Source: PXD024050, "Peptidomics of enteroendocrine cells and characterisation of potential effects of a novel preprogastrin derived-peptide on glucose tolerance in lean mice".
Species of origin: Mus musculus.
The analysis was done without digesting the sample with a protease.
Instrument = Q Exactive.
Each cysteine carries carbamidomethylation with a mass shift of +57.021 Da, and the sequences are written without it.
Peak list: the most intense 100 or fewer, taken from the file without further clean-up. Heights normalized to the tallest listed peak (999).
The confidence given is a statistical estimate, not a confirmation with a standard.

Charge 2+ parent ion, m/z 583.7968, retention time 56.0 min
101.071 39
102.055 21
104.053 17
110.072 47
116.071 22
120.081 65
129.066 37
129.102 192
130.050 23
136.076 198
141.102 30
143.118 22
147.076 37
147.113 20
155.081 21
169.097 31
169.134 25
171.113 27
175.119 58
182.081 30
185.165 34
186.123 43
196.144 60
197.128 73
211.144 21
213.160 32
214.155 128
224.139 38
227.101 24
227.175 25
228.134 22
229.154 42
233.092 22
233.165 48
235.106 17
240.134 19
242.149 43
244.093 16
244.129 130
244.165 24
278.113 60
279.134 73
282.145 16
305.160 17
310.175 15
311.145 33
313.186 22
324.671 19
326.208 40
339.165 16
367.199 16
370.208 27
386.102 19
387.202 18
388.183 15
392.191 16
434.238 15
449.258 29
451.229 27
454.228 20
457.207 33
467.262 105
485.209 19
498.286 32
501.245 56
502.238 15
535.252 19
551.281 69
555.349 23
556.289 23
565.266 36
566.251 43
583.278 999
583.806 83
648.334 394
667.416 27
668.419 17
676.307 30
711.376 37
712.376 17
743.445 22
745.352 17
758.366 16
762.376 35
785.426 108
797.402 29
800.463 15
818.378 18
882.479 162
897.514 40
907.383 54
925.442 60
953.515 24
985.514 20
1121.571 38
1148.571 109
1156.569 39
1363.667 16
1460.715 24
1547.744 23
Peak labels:
a1 101.071
Y immonium 136.076
y1 182.081
a2 214.155
b2-H2O 224.139
b2 242.149
PPS internal 282.145
y2 310.175
y6²⁺ 324.671
PPSG internal 339.165
y3 367.199
PSGK internal 370.208
b3-H2O 387.202
b3-NH3 388.183
y4 454.228
PPSGK internal 467.262
b4-H2O 501.245
y5 551.281
y6 648.334
y7-NH3 745.352
y7 762.376
y8 925.442
b9 985.514
Candidate peptides:
1) QIYNPPSGKY [0.99]
Elemental formula: C54H79N13O16; Theoretical neutral mass: 1165.5768 Da; Bond coverage: 8 of 9; From protein: Apoptosis inhibitor 5 (Api5, O35841); Location: 479-488; Protein's organism: Mus musculus; Measured neutral mass: 1165.579 Da